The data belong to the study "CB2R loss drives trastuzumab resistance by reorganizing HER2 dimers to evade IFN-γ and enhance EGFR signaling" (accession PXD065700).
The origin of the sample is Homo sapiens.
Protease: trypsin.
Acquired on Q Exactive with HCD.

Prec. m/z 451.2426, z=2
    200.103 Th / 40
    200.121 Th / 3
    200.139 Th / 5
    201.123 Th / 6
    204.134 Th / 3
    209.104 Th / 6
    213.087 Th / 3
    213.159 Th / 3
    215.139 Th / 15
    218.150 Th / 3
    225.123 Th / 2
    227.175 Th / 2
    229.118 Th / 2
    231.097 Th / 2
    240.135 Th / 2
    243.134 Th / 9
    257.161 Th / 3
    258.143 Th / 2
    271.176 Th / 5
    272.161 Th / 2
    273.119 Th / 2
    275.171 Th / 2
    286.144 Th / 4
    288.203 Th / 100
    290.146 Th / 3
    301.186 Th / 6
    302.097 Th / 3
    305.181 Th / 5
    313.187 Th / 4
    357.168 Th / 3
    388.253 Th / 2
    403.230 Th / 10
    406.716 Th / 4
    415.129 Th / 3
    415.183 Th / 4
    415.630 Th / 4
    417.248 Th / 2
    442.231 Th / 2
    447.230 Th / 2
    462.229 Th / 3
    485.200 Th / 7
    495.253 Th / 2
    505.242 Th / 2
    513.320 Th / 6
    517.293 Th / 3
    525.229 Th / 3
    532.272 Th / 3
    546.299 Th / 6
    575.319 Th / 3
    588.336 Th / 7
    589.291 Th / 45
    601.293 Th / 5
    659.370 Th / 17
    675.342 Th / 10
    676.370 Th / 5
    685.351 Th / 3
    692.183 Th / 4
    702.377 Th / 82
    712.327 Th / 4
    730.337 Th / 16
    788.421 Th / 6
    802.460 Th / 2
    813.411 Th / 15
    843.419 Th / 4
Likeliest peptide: AQLGEDIR (firm)
Modifications: none; Formula: C37H64N12O14; Monoisotopic mass: 900.4665 Da; Matched intensity: 61%; Cleavages seen: 5 of 7; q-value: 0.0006; Protein: Protein TFG (TFG, Q92734); Residues: 15-22; Measured neutral mass: 900.471 Da; Order not shown by the fragments: A1-Q2, I7-R8
Fragment ions: 200.103: b(2) | 201.123: int(DI-28) | 229.118: int(DI) | 271.176: y(2)-17 | 286.144: y(5)-18^2 | 288.203: y(2) | 302.097: int(GED) | 313.187: b(3) | 403.230: y(3) | 406.716: y(7)-18^2 | 415.183: int(LGED) | 442.231: p-18^2 | 532.272: y(4) | 589.291: y(5) | 685.351: y(6)-17 | 702.377: y(6) | 813.411: y(7)-17